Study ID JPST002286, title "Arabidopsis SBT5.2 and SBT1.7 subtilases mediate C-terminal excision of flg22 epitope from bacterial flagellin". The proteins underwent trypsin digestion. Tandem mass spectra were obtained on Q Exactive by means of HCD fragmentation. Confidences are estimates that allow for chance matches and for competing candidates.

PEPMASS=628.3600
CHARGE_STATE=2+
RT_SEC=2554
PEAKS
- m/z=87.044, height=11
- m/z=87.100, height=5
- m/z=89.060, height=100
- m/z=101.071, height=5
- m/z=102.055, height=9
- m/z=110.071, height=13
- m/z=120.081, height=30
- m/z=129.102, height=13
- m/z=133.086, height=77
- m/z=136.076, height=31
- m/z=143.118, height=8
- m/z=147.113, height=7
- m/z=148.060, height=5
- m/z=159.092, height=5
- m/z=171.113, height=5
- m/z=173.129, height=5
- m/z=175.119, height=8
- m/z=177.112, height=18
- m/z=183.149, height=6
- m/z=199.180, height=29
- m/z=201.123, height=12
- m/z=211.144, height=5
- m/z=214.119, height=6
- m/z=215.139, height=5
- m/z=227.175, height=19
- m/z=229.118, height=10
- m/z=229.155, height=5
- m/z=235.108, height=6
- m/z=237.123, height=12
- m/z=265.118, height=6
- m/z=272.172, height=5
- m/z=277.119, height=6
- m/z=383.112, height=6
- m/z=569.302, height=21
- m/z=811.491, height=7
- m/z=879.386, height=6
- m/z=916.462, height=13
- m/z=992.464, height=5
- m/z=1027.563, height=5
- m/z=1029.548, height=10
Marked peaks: 175.119: y1 | 272.172: y2 | 916.462: y8 | 1029.548: y9 | 227.175: b2 | 199.180: a2 | 110.071: imm. H | 136.076: imm. Y
Assignment: ILISGSIHYPR
Match probability: 0.45
Next best: ILLSGSIHYPR (prob. 0.45)
These differ only by I and L, which have the same mass.
Neutral mass: 1254.705 Da